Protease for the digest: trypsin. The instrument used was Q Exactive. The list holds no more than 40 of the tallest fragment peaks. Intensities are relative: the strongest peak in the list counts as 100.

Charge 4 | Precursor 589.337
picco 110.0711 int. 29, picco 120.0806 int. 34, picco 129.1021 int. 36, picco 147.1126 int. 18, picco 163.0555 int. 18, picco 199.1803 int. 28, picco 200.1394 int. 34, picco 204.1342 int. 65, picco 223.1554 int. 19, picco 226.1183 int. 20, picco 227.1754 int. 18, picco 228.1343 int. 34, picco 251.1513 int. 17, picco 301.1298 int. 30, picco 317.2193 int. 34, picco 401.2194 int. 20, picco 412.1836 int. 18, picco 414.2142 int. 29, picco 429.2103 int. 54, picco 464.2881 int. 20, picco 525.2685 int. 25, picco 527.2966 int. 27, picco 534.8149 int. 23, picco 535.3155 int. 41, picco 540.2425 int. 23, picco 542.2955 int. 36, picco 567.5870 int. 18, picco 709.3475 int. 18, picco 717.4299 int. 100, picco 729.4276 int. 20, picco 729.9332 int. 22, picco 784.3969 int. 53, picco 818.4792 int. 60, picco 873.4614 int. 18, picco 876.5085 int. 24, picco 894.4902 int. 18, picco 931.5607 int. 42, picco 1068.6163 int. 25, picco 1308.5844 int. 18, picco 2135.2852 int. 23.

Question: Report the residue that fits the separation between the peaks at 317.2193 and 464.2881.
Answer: The spacing comes out at 147.0688. That corresponds to phenylalanine (F), residue mass 147.0684.

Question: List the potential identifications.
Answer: DKNALQNIILYHLTPGVFIGK
Posterior probability: 0.99
Runners-up: none close

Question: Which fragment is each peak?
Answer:
y7 717.43
y2 204.13
y8 818.48
b4 429.21
b7 784.40
y9 931.56
y1-H2O 129.10
b5 542.30
y3 317.22
int. NI 228.13
imm F 120.08
int. NI-CO 200.14
int. YH 301.13
int. LYH 414.21
imm H 110.07
int. II-CO 199.18
int. ILYH 527.30
b5-NH3 525.27
y10 1068.62
y10 2+ 534.81
y13 2+ 13C 729.93
int. PGVF 401.22
b2-H2O 226.12
y4 464.29
y13 2+ 729.43
int. HL-CO 223.16
int. II 227.18
b4-NH3 412.18
y1 147.11
int. HL 251.15

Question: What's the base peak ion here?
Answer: Peak m/z 717.4299 -> y7: the last 7 residues (PGVFIGK), charge 1+.

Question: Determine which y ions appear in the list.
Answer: y1, y2, y3, y4, y7, y8, y9, y10 and y13.